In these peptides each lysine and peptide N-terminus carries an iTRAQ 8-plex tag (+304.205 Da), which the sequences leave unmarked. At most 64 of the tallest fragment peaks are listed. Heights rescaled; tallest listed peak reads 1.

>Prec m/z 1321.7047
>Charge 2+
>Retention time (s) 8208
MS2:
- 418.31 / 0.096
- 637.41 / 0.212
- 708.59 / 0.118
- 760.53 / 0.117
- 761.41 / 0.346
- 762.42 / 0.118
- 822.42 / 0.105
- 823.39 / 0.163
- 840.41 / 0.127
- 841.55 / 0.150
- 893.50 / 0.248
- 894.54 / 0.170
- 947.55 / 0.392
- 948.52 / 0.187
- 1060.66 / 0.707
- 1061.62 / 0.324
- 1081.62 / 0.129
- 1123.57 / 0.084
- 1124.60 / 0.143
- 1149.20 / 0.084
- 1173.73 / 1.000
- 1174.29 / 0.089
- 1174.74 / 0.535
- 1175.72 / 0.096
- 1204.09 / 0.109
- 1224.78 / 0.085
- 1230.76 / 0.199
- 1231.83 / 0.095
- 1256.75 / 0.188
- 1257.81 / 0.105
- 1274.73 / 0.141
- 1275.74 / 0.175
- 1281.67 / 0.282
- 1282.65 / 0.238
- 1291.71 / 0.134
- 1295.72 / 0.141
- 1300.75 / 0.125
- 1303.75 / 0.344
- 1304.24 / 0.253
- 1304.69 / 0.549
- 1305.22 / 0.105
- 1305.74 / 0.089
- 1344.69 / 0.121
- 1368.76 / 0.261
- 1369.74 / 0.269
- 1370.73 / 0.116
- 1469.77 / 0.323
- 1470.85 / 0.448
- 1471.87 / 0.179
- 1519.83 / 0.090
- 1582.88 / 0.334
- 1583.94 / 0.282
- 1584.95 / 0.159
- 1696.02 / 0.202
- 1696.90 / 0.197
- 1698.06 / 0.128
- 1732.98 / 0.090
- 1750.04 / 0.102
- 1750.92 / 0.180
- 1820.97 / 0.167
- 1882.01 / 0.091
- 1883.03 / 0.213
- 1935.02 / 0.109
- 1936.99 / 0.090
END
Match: INTQWLLTSGTTEANAWK
Match probability: 90%
Mods: only the fixed ones
Formula: C105[13C]14H188N30[15N]2O35
Calculated monoisotopic mass: 2641.4325 Da
Intensity explained: 58%
Source protein: Streptavidin (P22629)
Residues: 128-145
Organism: Streptomyces avidinii
Neutral mass: 2641.395 Da
Order taken from the database: N2-Q4, T12-E13, W17-K18
Identified fragments:
418.31 b(1)
637.41 y(2)
708.59 y(3)
761.41 b(4)
762.42 b(4) isotope
822.42 y(4)
893.50 y(5)
894.54 y(5) isotope
947.55 b(5)
948.52 b(5) isotope
1060.66 b(6)
1061.62 b(6) isotope
1123.57 y(7)
1173.73 b(7)
1224.78 y(8)
1256.75 b(8)-H2O
1274.73 b(8)
1281.67 y(9)
1282.65 y(9) isotope
1344.69 b(9)-NH3
1368.76 y(10)
1369.74 y(10) isotope
1469.77 y(11)
1519.83 b(11)
1582.88 y(12)
1583.94 y(12) isotope
1696.02 y(13)
1696.90 y(13) isotope
1732.98 b(13)-NH3
1750.04 b(13)
1820.97 b(14)
1882.01 y(14)
1935.02 b(15)

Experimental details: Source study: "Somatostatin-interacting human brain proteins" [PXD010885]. In terms of species, the sample is from Homo sapiens. Sample conditions: material: brain frontal lobe extract; clinical group: non-dementia postmortem; extract: streptavidin affinity capture eluate with biotinylated somatostatin peptide baits; mixed baits: SST28, SST14, SST14Δ7–10 control. Protease: trypsin. MS instrument: Orbitrap Fusion ETD | fragmentation: CID. The fragment scans are low resolution (about ±0.5 m/z).